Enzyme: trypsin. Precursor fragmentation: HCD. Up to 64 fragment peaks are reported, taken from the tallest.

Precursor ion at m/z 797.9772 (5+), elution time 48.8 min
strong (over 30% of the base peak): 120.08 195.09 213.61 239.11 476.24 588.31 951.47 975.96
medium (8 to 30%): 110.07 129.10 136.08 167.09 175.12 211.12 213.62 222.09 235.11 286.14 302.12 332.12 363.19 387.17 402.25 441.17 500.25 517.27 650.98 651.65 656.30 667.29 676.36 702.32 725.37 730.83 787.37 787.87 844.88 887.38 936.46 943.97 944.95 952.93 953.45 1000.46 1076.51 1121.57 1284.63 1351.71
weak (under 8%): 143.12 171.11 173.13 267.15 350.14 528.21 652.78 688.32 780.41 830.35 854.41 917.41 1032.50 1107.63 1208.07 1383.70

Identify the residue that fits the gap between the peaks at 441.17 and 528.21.
Observed 87.04, residue mass 87.03, matched to serine (S).

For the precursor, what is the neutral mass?
Subtract 1.00728 from the m/z and multiply the result by 5: 3984.850 Da.

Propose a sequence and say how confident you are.
THSDSKPYGPM(+15.99)SVGLDFSLPGM(+15.99)EHVYGIPEHADNLR
Assignment confidence: confident

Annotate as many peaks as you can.
175.12 [y1 +R] | 402.25 [y3 +NL] | 517.27 [y4 +D] | 588.31 [y5 +A] | 725.37 [y6 +H] | 363.19 [y6++] | 854.41 [y7 +E] | 951.47 [y8 +P] | 476.24 [y8++] | 1121.57 [y10 +GI] | 1284.63 [y11 +Y] | 1383.70 [y12 +V] | 975.96 [y17++] | 650.98 [y17+++] | 1032.50 [y18++ +L] | 239.11 [b2 +TH] | 441.17 [b4 +SD] | 528.21 [b5 +S] | 656.30 [b6 +K] | 652.78 [b12++] | 702.32 [b13++ +V] | 730.83 [b14++ +G] | 787.37 [b15++ +L] | 844.88 [b16++ +D] | 500.25 [y4-NH3] | 943.97 [y17-CH4SO++] | 952.93 [b18-H2O++] | 211.12 [a2] | 143.12 [int. GL-CO] | 171.11 [int. GL] | 235.11 [int. FS] | 286.14 [int. GLD] | 302.12 [int. GPM(+15.99)] | 332.12 [int. DFS-H2O] | 350.14 [int. DFS] | 667.29 [int. PGM(+15.99)EHV] | 110.07 [imm(H)] | 120.08 [imm(F)] | 136.08 [imm(Y)] | 787.87 [b15++ 13C]

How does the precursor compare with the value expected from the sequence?
The computed m/z is 797.9755; the error is therefore +2.1 ppm.